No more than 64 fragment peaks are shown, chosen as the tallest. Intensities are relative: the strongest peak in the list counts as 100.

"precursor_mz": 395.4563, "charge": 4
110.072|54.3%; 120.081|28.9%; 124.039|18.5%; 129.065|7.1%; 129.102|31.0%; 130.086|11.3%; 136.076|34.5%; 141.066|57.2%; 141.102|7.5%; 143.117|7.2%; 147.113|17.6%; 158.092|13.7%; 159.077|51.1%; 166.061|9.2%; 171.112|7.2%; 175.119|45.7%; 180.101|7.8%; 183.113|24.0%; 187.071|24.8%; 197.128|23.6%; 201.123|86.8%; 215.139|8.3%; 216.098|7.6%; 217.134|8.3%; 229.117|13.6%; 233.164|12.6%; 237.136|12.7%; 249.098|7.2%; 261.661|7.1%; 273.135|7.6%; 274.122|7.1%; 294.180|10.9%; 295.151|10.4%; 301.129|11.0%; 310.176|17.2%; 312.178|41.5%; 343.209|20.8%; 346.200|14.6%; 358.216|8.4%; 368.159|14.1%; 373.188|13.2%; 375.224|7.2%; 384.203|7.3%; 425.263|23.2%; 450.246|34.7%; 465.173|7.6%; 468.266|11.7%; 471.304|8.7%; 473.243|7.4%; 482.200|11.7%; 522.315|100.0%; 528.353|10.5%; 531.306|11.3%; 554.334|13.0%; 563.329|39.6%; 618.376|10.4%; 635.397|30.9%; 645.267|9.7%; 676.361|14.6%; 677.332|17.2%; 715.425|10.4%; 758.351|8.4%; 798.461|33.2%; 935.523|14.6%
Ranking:
1) GEINTEHYLPIHR | secure
Modifications: none; Elemental formula: C70H107N21O21; Calculated mass: 1577.7950 Da; Mass error: +0.7 ppm; Share of listed intensity explained: 44%; Bond coverage: 8 of 12; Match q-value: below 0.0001; Neutral mass: 1577.796 Da
Ion assignments:
110.072|54.3% <Imm-H>; 120.081|28.9% <?>; 124.039|18.5% <?>; 129.065|7.1% <?>; 129.102|31.0% <?>; 130.086|11.3% <?>; 136.076|34.5% <Imm-Y>; 141.066|57.2% <?>; 141.102|7.5% <?>; 143.117|7.2% <?>; 147.113|17.6% <?>; 158.092|13.7% <y1-17>; 159.077|51.1% <a2>; 166.061|9.2% <?>; 171.112|7.2% <?>; 175.119|45.7% <y1>; 180.101|7.8% <?>; 183.113|24.0% <?>; 187.071|24.8% <b2>; 197.128|23.6% <?>; 201.123|86.8% <?>; 215.139|8.3% <?>; 216.098|7.6% <internal NT>; 217.134|8.3% <?>; 229.117|13.6% <?>; 233.164|12.6% <?>; 237.136|12.7% <?>; 249.098|7.2% <?>; 261.661|7.1% <y4^2>; 273.135|7.6% <internal HY-28>; 274.122|7.1% <?>; 294.180|10.9% <?>; 295.151|10.4% <y2-17>; 301.129|11.0% <internal HY>; 310.176|17.2% <?>; 312.178|41.5% <y2>; 343.209|20.8% <?>; 346.200|14.6% <?>; 358.216|8.4% <?>; 368.159|14.1% <internal TEH>; 373.188|13.2% <?>; 375.224|7.2% <?>; 384.203|7.3% <?>; 425.263|23.2% <y3>; 450.246|34.7% <?>; 465.173|7.6% <?>; 468.266|11.7% <y7^2>; 471.304|8.7% <?>; 473.243|7.4% <?>; 482.200|11.7% <internal NTEH>; 522.315|100.0% <y4>; 528.353|10.5% <?>; 531.306|11.3% <?>; 554.334|13.0% <?>; 563.329|39.6% <?>; 618.376|10.4% <y5-17>; 635.397|30.9% <y5>; 645.267|9.7% <?>; 676.361|14.6% <?>; 677.332|17.2% <?>; 715.425|10.4% <?>; 758.351|8.4% <?>; 798.461|33.2% <y6>; 935.523|14.6% <y7>

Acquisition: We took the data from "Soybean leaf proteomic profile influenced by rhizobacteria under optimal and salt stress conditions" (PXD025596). Organism(s): Glycine max. Soybean seeds were inoculated with the rhizobacteria Rhizobium sp. SL42, Hydrogenophaga sp. SL48, or both, with or without Bradyrhizobium japonicum, and grown under optimal or 150 mM NaCl conditions. Leaf proteomes were compared between inoculated and control plants to study growth promotion and salt stress responses. Proteolysis: trypsin. Measured on Q Exactive HF.